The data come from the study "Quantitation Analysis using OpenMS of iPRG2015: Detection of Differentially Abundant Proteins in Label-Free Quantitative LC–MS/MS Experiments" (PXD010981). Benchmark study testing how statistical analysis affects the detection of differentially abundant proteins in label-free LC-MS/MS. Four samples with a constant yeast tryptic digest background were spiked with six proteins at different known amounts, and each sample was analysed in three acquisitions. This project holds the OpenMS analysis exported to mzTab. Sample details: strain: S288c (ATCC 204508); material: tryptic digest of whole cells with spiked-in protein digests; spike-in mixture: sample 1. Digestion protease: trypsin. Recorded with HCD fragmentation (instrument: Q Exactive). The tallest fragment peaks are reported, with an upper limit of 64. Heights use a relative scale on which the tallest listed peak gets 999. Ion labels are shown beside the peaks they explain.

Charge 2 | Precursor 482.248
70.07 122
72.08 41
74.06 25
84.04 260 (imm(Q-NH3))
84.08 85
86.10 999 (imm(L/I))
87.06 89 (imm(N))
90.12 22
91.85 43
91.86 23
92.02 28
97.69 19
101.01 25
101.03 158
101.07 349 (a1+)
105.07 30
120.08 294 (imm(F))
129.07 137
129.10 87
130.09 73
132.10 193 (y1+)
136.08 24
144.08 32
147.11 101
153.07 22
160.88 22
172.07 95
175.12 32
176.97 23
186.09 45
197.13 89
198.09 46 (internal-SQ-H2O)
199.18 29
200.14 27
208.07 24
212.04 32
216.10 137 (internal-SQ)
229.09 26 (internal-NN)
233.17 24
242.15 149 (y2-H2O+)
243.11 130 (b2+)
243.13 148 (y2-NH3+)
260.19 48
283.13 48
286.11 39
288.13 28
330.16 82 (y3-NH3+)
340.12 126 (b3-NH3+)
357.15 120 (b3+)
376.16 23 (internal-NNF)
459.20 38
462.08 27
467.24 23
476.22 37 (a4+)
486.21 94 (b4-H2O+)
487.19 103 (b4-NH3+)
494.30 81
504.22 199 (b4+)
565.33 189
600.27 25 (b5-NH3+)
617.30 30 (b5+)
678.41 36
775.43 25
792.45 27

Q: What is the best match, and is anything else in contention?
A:
#1 QNNFLSQL [98%]